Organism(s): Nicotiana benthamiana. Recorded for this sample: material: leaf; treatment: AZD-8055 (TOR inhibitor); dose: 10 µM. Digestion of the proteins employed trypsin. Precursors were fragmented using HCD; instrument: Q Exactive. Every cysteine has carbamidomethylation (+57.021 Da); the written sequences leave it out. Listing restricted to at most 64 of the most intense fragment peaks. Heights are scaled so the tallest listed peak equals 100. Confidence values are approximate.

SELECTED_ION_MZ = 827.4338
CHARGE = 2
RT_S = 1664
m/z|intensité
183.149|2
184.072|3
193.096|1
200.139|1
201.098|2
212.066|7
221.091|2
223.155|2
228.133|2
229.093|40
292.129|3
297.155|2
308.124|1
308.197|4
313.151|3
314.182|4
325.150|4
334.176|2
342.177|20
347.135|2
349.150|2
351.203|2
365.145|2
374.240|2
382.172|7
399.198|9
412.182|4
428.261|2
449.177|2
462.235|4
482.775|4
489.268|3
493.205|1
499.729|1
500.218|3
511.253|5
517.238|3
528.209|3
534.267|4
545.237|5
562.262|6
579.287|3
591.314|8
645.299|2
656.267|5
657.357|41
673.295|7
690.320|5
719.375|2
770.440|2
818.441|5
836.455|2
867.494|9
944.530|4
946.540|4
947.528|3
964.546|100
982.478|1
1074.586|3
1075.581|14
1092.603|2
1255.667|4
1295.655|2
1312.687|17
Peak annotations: y3+ (374.240) | y4+ (489.268) | y6+ (657.357) | y7+ (770.440) | y8+ (867.494) | y9+ (964.546) | y9++ (482.775) | y10+ (1092.603) | y11+ (1255.667) | y12+ (1312.687) | b2+ (229.093) | b3+ (342.177) | b4+ (399.198) | b5+ (562.262) | b6+ (690.320) | y9-H2O+ (946.540) | y9-NH3+ (947.528) | y10-H2O+ (1074.586) | y10-NH3+ (1075.581) | y12-NH3+ (1295.655) | b2-NH3+ (212.066) | b3-NH3+ (325.150) | b4-NH3+ (382.172) | b5-NH3+ (545.237) | b6-NH3+ (673.295) | a2+ (201.098) | a3+ (314.182) | a5+ (534.267) | internal-GY-CO (193.096) | internal-NI-CO (200.139) | internal-GY (221.091) | internal-NI (228.133) | internal-YQ (292.129) | internal-PPI (308.197) | internal-IGY (334.176) | internal-GYQ (349.150) | internal-PADQ (412.182) | internal-IGYQ (462.235) | internal-PADQV (511.253) | internal-PPIPAD (591.314)
Match: NNIGYQPPIPADQVK
Confidence: firm, 99%
Molecular formula: C74H116N20O23
Mass error: +0.5 ppm
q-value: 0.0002
Residues the ladder does not order: P10-A11, Q13-K15